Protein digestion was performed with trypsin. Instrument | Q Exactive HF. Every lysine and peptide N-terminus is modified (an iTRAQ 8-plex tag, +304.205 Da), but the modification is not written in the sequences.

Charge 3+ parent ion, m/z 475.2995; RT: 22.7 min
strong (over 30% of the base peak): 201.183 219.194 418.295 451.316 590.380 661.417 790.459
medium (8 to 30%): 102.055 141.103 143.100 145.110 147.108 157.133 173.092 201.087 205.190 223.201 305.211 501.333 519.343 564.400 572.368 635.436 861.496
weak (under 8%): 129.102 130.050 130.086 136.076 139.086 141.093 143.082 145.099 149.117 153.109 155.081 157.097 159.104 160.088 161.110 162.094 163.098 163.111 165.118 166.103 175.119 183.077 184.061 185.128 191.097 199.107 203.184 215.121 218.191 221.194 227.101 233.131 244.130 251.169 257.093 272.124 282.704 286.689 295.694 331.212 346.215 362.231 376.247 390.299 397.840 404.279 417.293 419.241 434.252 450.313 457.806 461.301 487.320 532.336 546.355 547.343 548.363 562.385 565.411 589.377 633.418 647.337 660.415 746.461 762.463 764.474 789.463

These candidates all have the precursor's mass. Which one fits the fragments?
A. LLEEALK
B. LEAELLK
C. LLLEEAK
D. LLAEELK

LLEEALK, candidate A. How many b and y ions does each candidate match? 8 for A, 5 for B, 2 for C and 4 for D.

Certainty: 90%
Matched peaks:
  102.055 immonium E
  282.704 y2++
  305.211 whole tag
  390.299 a1
  418.295 b1
  451.316 y1
  564.400 y2
  635.436 y3
  660.415 b3
  746.461 y4-H2O
  764.474 y4
  789.463 b4